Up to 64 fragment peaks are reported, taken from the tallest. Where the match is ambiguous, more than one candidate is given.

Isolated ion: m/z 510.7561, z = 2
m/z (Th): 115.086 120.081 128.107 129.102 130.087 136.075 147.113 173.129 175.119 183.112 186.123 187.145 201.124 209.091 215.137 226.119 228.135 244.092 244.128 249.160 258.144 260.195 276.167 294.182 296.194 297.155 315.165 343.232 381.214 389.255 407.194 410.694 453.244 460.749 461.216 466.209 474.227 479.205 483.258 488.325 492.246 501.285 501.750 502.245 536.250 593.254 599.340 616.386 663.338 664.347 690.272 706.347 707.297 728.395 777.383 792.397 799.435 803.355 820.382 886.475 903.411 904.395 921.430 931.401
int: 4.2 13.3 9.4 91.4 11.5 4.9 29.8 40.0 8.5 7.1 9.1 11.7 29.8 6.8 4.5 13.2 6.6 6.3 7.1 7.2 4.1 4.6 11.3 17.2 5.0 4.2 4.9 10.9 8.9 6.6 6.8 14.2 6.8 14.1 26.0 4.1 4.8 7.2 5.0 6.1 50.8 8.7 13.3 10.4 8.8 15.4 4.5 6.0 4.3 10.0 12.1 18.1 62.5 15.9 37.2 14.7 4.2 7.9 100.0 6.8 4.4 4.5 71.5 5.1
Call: DKAGEIMEK, 99%
Theoretical neutral mass: 1019.4957 Da
Precursor mass error: +1.9 ppm
Backbone bonds with an ion: 5 of 8
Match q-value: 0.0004
Protein match: Hydrogenase expression/formation protein related (MMP0291, Q6M0H9)
Protein positions: 360-368
Protein's organism: Methanococcus maripaludis
Observed mass: 1019.498 Da
Assignments: [(147.113, "y1+"), (407.194, "y3+"), (706.347, "y6+"), (777.383, "y7+"), (453.244, "y8++"), (244.128, "b2+"), (315.165, "b3+"), (129.102, "y1-H2O+"), (130.087, "y1-NH3+"), (258.144, "y2-H2O+"), (226.119, "b2-H2O+"), (297.155, "b3-H2O+"), (501.750, "precursor-H2O++"), (502.245, "precursor-NH3++")]

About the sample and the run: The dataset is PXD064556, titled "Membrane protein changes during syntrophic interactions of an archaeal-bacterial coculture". The study covers Nitratidesulfovibrio vulgaris str. Hildenborough and Methanococcus maripaludis S2. The peptides come from proteins digested with trypsin. Instrument: Orbitrap Exploris 480; fragmentation: HCD.